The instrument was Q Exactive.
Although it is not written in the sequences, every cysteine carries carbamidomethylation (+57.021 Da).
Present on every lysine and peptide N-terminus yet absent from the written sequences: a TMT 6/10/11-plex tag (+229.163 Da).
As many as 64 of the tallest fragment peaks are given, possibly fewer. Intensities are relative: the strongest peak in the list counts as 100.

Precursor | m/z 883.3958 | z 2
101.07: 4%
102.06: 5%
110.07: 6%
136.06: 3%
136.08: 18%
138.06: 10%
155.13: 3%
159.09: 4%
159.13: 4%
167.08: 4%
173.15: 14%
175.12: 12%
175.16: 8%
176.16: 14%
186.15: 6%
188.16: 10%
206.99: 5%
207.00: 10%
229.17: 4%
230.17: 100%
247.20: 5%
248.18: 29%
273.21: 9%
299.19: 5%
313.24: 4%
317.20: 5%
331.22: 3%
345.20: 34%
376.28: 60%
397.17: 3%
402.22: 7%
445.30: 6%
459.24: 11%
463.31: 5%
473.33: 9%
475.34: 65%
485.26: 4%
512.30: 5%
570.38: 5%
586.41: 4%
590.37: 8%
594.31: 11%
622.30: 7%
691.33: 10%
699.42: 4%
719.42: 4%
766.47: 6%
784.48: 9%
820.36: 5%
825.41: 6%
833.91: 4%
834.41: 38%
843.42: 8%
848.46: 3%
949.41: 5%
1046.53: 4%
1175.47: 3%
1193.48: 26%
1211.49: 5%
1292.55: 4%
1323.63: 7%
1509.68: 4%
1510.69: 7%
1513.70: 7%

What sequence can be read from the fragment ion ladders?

The precursor's neutral mass is 1764.777 Da, given m/z 883.3958 and charge 2+.

Stepping through the y ions from the C-terminus, beginning from water plus a proton (19.018):
y1 376.28: +357.26 = K(+229.16)
y2 475.34: +99.06 = V
y3 590.37: +115.03 = D
y4 719.42: +129.05 = E
y5 848.46: +129.04 = E
Final y -> MH+: 917.32 = an open gap

b series (read from the N-terminus; start 1.007, a proton):
b1 345.20: +344.19 = D with the terminal +229.16
b2 402.22: +57.02 = G
b3 459.24: +57.02 = G
b4 622.30: +163.06 = Y

From b 622.30, y 848.46 and the neutral mass: 296.03 = an open gap

So far the sequence reads DGGY(296.03 Da)EEDVK, with masses in place of the unread parts.

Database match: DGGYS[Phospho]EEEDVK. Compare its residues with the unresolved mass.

296.03 Da is S[Phospho]E, whose residues add up to 296.041.
Its calculated mass is 1764.786 Da, and the precursor gives 1764.777.

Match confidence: very strong, 99%
Fragment ions: E immonium = 102.06; Y immonium = 136.08; intact tag = 230.17; a1 = 317.20; b1 = 345.20; y1 = 376.28; b2 = 402.22; b3 = 459.24; y2 = 475.34; y3 = 590.37; a4 = 594.31; b4 = 622.30; b5-H3PO4 = 691.33; y4 = 719.42; b6-H3PO4 = 820.36; parent-H3PO4++ = 834.41; y5 = 848.46; b7-H3PO4 = 949.41; y7-H3PO4 = 1046.53; b9-H3PO4 = 1193.48; b10-H3PO4 = 1292.55; y10-H3PO4 = 1323.63